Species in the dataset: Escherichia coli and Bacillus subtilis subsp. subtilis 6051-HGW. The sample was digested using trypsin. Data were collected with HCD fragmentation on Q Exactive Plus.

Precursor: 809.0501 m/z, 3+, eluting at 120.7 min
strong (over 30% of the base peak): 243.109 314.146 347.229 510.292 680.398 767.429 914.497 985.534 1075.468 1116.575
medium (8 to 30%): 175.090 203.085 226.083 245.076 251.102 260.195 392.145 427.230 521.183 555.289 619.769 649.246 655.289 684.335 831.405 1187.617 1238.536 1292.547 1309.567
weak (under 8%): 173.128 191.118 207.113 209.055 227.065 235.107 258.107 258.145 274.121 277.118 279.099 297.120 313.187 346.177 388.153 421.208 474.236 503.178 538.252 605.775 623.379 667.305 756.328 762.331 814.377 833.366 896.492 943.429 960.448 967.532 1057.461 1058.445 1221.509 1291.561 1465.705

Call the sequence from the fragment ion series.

With m/z 809.0501 and charge 3+, the precursor has a neutral mass of 2424.128 Da.

The y ions, taken from the C-terminus, build up from water plus a proton (19.018):
y2 260.195: +241.177 = possibly K + L/I
y3 347.229: +87.034 = S
y4 510.292: +163.063 = Y
y5 623.379: +113.087 = L/I
y6 680.398: +57.019 = G
y7 767.429: +87.031 = S
y8 914.497: +147.068 = F
y9 985.534: +71.037 = A
y10 1116.575: +131.041 = M
y11 1187.617: +71.042 = A
y13 1465.705: +278.088 = possibly D + Y, or M + M(+15.99)
Gap between the last y ion and the whole peptide (MH+): 959.43 = an unread stretch

Take a proton (1.007) as the start and read the b series from the N-terminus:
b2 243.109: +242.102 = possibly N + Q
b3 314.146: +71.037 = A
b4 427.230: +113.084 = L/I
b5 555.289: +128.059 = Q
b6 684.335: +129.046 = E
b7 831.405: +147.070 = F
b8 960.448: +129.043 = E
b9 1075.468: +115.020 = D
b10 1238.536: +163.068 = Y
b11 1309.567: +71.031 = A

What the steps support is [242.102]ALQEFEDYAMAFSGLYS[241.177]; they leave the rest open. L = Leu or Ile.

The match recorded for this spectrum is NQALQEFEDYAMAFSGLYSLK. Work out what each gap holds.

Gap 242.102 -> NQ (242.102)
Gap 241.177 -> LK (241.179)
Its calculated mass is 2424.131 Da, and the precursor gives 2424.128.

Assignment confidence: 0.99
Assigned peaks: y8 (914.497), y9 (985.534), b9 (1075.468), y7 (767.429), y6 (680.398), y10 (1116.575), b3 (314.146), y3 (347.229), b2 (243.109), y4 (510.292), b6 (684.335), b4 (427.230), b11 (1309.567), y11 (1187.617), b5 (555.289), AM-CO internal (175.090), b7 (831.405), b10 (1238.536), YS internal (251.102), b2-NH3 (226.083), FED internal (392.145), b11-NH3 (1292.547), AM internal (203.085), y2 (260.195), ED internal (245.076), b8 (960.448), YA internal (235.107), b9-NH3 (1058.445), y5 (623.379), AMA internal (274.121), QAL internal (313.187), b10-NH3 (1221.509), b6-NH3 (667.305), YA-CO internal (207.113), ED-H2O internal (227.065), EF internal (277.118), b9-H2O (1057.461), b3-NH3 (297.120), DY internal (279.099), b11-H2O (1291.561), y9-H2O (967.532), b7-NH3 (814.377), SGL internal (258.145), QE internal (258.107), y13 (1465.705), y8-H2O (896.492), SGLY internal (421.208)